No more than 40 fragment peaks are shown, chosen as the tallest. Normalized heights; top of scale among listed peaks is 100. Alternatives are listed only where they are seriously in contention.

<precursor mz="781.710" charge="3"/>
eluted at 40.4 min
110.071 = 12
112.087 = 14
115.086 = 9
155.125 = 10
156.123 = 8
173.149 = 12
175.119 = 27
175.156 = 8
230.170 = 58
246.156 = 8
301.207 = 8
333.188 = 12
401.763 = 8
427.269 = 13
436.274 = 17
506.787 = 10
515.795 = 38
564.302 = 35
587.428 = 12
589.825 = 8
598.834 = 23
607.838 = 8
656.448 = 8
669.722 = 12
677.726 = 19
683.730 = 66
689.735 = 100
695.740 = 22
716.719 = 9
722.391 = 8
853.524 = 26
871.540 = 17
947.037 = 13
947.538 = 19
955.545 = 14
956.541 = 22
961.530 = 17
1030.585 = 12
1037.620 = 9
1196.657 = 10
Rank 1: [TMT6plex]-K[TMT6plex]S[Phospho]QS[Phospho]PS[Phospho]PK[TMT6plex]NESAR
How sure: probable
Mods: a TMT 6/10/11-plex tag on the N-terminus, a TMT 6/10/11-plex tag on K1, phosphorylation on S2, phosphorylation on S4, phosphorylation on S6 and a TMT 6/10/11-plex tag on K8; Molecular formula: C81[13C]12H161N23[15N]3O37P3; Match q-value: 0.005; From protein: Protein SCAF11 (SCAF11, Q99590); Location: 829-841; Neutral mass: 2342.108 Da; Order taken from the database: S2-S6, P7-E10
Fragment assignments: tag ion = 230.170 | y_7++ = 515.795 | y_1 = 175.119 | y_9-H3PO4++ = 598.834 | immonium R-NH3 = 112.087 | b_1 = 587.428 | y_7 = 1030.585 | y_3 = 333.188 | y_7-H2O++ = 506.787 | y_9-H3PO4 = 1196.657 | b_2-H3PO4 = 656.448 | y_2 = 246.156

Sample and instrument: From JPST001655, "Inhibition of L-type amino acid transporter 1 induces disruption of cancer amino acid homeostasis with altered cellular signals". This one is from Homo sapiens. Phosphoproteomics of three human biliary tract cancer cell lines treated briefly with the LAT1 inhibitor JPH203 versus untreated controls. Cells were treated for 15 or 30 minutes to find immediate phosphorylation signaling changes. Sample details: material: biliary tract cancer cells; strain: KKU-100; time: 15 min; extract: Fe(III)-IMAC phosphopeptide enrichment. Proteins were subjected to digestion with trypsin. Analysis was carried out on Q Exactive.